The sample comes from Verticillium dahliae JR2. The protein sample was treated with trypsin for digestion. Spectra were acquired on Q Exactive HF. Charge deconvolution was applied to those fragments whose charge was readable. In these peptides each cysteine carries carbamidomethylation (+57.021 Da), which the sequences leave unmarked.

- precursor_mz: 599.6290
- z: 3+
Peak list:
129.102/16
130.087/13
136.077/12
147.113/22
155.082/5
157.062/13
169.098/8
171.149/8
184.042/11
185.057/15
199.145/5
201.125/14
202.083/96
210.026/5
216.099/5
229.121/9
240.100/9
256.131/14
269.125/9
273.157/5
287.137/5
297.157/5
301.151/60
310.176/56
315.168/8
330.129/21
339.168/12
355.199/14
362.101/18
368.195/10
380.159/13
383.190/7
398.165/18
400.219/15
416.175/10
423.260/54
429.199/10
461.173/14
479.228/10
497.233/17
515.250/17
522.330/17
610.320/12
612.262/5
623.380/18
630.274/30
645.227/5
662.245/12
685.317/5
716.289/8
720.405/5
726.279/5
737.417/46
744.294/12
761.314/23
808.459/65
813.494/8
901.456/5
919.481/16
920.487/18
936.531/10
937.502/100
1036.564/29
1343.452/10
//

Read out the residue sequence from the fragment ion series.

Precursor at m/z 599.6290 and 3+, hence neutral mass 1795.865 Da.

Here is the y series, read from the C-terminus and starting from water plus a proton (19.018):
y1 147.113: +128.095 = K
y2 310.176: +163.063 = Y
y3 423.260: +113.084 = L/I
y4 522.330: +99.070 = V
y5 623.380: +101.050 = T
y6 737.417: +114.037 = N
y7 808.459: +71.042 = A
y8 937.502: +129.043 = E
y9 1036.564: +99.062 = V
Gap from the last y ion to MH+: 760.31 = residues left unassigned

b ladder, read from the N-terminal end, beginning with a proton (1.007):
b2 202.083: +201.076 = perhaps N + S (order unknown)
b3 301.151: +99.068 = V
b4 400.219: +99.068 = V
b5 515.250: +115.031 = D
b6 630.274: +115.024 = D
b7 761.314: +131.040 = M

What the steps support is [201.076]VVDDMVEANTVLYK; they leave the rest open. Mass does not tell L from I, so L stands for either.

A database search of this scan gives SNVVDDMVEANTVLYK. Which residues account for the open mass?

Gap 201.076 -> SN (201.075)
Whole peptide: calculated 1795.866 Da, measured 1795.865.

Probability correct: 0.99
Matched peaks: {"y8": 937.50, "b2": 202.08, "y7": 808.46, "b3": 301.15, "y2": 310.18, "y3": 423.26, "y6": 737.42, "b6": 630.27, "y9": 1036.56, "b7": 761.31, "y1": 147.11, "int VDD": 330.13, "y8-H2O isotope": 920.49, "int DDM": 362.10, "y5": 623.38, "b5": 515.25, "y4": 522.33, "b5-H2O": 497.23, "y1-H2O": 129.10, "y8-H2O": 919.48, "b4": 400.22, "b2-NH3": 185.06, "int TV": 201.13, "int VDDM": 461.17, "y1-NH3": 130.09, "imm(Y)": 136.08, "b7-NH3": 744.29, "int VVDD": 429.20, "int EANT": 416.18, "int VE": 229.12, "int ANT-H2O": 269.13, "int VV-CO": 171.15, "int NTV": 315.17, "b4-NH3": 383.19, "int ANT": 287.14, "b6-H2O": 612.26, "a3": 273.16, "int NT": 216.10, "int NTV-H2O": 297.16, "int VV": 199.15}